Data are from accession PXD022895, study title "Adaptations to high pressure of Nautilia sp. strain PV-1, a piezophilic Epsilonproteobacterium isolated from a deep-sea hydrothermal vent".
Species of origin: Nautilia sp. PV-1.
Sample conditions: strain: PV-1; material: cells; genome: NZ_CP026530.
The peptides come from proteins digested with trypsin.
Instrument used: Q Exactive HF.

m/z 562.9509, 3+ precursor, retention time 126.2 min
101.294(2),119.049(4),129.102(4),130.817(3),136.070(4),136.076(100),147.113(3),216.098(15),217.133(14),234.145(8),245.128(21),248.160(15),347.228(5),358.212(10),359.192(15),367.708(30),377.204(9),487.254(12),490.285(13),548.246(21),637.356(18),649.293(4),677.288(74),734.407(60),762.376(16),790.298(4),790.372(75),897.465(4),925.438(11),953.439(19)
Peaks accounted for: 147.113 y1, 248.160 y2, 377.204 y3, 490.285 y4, 637.356 y5, 734.407 y6, 367.708 y6^2, 897.465 y7, 548.246 b4, 677.288 b5, 790.372 b6, 953.439 b7, 129.102 y1-H2O, 359.192 y3-H2O, 649.293 a5, 762.376 a6, 925.438 a7, 217.133 internal-PF-CO, 245.128 internal-PF, 358.212 internal-PFI, 487.254 internal-PFIE, 136.076 Y immonium
Candidate peptides:
1) RFEDELYPFIETK, probability 99%
PTMs: none | Theoretical neutral mass: 1685.8301 Da | Precursor error: +0.5 ppm | Explained intensity: 92% | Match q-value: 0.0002 | From protein: ATP synthase subunit alpha (atpA, B9L7Y5) | Location: 452-464 | Observed mass: 1685.831 Da | Stretches of unproven order: R1-D4